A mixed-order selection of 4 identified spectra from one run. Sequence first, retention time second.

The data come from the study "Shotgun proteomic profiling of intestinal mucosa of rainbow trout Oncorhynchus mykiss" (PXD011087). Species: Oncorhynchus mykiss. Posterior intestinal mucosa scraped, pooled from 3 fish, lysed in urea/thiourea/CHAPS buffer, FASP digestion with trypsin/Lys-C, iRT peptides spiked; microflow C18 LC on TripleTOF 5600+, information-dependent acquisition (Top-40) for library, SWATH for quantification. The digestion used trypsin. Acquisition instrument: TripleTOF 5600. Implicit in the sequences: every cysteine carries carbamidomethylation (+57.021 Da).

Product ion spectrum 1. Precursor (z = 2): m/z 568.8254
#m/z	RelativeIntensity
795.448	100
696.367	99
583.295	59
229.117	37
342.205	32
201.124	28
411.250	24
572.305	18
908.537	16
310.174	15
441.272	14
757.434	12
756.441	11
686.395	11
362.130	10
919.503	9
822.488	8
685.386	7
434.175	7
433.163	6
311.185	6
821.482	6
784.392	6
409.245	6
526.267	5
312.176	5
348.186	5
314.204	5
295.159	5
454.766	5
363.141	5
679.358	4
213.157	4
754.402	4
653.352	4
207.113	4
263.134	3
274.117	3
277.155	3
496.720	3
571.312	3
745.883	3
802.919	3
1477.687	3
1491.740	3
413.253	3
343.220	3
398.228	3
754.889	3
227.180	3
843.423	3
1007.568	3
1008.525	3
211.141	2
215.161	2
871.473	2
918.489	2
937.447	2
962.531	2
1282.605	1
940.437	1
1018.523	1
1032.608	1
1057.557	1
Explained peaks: 312.176 (y2 +HR), 411.250 (y3 +V), 526.267 (y4 +D), 583.295 (y5 +G), 696.367 (y6 +L), 795.448 (y7 +V), 398.228 (y7^2), 908.537 (y8 +I), 454.766 (y8^2), 229.117 (b2 +DL), 342.205 (b3 +I), 441.272 (b4 +V), 962.531 (b9), 679.358 (y6-NH3), 201.124 (a2), 314.204 (a3)
Plausible peptides:
  DLIVLGDVHR	99%
tR = 51.4 min

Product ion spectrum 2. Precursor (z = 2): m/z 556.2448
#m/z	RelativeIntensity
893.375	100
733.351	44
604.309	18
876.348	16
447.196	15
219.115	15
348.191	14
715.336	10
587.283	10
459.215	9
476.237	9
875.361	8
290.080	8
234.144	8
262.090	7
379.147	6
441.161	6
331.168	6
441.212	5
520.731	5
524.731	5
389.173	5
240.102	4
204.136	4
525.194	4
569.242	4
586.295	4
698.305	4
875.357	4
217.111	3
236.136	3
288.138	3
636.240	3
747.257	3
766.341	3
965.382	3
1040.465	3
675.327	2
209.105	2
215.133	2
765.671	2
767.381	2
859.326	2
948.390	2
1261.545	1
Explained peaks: 234.144 (y2 +SK), 348.191 (y3 +N), 604.309 (y5 +QQ), 733.351 (y6 +E), 893.375 (y7 +C), 447.196 (y7^2), 1040.465 (y8 +F), 520.731 (y8^2), 219.115 (b2 +AF), 379.147 (b3 +C), 636.240 (b5 +EQ), 965.382 (b8 +QNS), 331.168 (y3-NH3), 459.215 (y4-NH3), 586.295 (y5-H2O), 587.283 (y5-NH3), 715.336 (y6-H2O), 875.361 (y7-H2O), 876.348 (y7-NH3), 262.090 (internal-CE-CO), 290.080 (internal-CE)
Plausible peptides:
  AFCEQQNSK	99%
tR = 14.7 min

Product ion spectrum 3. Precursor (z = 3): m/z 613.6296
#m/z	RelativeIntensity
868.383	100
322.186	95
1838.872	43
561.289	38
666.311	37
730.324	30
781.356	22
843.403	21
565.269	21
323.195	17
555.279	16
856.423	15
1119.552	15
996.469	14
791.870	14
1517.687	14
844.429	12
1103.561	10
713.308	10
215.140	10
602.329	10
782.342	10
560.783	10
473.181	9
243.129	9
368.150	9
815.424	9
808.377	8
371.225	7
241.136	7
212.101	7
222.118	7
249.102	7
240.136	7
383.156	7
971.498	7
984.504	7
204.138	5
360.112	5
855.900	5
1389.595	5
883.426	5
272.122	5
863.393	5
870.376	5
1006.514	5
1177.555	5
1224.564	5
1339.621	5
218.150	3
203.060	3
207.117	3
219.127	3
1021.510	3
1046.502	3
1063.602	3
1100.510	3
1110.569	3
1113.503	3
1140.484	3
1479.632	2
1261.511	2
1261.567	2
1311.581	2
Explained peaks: 322.186 (y2 +FR), 565.269 (y5 +GAD), 666.311 (y6 +T), 781.356 (y7 +D), 868.383 (y8 +S), 996.469 (y9 +K), 555.279 (y10^2 +I), 1224.564 (y11 +D), 1339.621 (y12 +D), 855.900 (y15^2 +ELE), 371.225 (b3 +KEL), 730.324 (b6 +EDD), 843.403 (b7 +I), 971.498 (b8 +K), 1517.687 (b14), 240.136 (b2-H2O), 713.308 (b6-NH3), 1838.872 (precursor)
Plausible peptides:
  KELEDDIKSDTGADFR	99%
tR = 40.0 min

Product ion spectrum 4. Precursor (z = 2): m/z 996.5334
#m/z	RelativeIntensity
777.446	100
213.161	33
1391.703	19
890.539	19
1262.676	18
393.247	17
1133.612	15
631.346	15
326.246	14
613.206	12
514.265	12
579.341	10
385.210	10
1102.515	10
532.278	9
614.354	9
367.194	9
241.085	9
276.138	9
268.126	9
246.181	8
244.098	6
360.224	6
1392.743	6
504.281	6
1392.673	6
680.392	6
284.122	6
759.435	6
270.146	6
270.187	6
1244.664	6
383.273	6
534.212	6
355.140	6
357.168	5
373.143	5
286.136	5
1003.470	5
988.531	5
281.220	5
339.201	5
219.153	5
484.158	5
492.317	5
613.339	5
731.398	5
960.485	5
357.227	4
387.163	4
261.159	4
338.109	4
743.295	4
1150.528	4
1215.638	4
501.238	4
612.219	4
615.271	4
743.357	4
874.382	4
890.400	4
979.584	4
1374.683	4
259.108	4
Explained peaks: 246.181 (y2 +VK), 393.247 (y3 +F), 492.317 (y4 +V), 579.341 (y5 +S), 680.392 (y6 +T), 777.446 (y7 +P), 890.539 (y8 +I), 1133.612 (y10 +NE), 1262.676 (y11 +E), 1391.703 (y12 +E), 213.161 (b2 +VL), 326.246 (b3 +I), 1215.638 (b10), 759.435 (y7-H2O), 1244.664 (y11-H2O), 1374.683 (y12-NH3), 261.159 (internal-IF), 385.210 (internal-PTSV), 532.278 (internal-PTSVF), 631.346 (internal-PTSVFV)
Plausible peptides:
  VLIFQEENEIPTSVFVK	99%
tR = 73.2 min